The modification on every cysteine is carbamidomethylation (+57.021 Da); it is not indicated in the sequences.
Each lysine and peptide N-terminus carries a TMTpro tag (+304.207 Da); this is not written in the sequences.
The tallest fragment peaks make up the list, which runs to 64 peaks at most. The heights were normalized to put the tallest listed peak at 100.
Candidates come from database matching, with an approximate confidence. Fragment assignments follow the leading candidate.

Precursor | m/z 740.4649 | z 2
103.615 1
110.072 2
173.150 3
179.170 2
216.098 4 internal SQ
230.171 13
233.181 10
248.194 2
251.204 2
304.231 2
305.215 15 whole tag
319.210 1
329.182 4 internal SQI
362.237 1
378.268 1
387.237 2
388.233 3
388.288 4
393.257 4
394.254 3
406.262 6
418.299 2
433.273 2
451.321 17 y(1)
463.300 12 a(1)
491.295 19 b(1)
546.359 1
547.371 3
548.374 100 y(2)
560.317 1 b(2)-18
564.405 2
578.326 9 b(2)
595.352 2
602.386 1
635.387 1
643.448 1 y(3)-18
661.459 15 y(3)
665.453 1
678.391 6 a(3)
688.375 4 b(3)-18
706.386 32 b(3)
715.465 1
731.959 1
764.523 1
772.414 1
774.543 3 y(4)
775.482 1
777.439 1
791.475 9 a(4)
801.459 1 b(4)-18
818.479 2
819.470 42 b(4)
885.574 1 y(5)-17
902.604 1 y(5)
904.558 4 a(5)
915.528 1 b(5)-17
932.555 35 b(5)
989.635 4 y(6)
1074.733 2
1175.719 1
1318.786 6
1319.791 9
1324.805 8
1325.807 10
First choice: WSQIIPK
Probability: 99%
PTMs: only the fixed ones | Elemental formula: C58[13C]14H116N12[15N]4O16 | Theoretical neutral mass: 1478.9106 Da | Error: +3.1 ppm | Share of listed intensity explained: 74% | Bond coverage: 6 of 6 | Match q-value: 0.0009 | Neutral mass: 1478.915 Da
Likely also present: TPVIVTLK (2+), giving y(2) 564.405, b(3) 602.386, y(3) 665.453, b(4) 715.465, y(4) 764.523

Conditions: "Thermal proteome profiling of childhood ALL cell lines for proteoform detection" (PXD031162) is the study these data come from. Taxon: Homo sapiens. Cells heated 3 min at 8 temperatures (41–63 °C), freeze-thaw lysis, soluble fraction digested with Lys-C/trypsin, TMTpro 16-plex labeled (two cell lines per set), HiRIEF fractionation (pI 3-10), nanoLC C18 on Q Exactive HF, DDA top5 HCD. Digestion of the proteins employed trypsin. MS/MS on Q Exactive HF, fragmentation by HCD.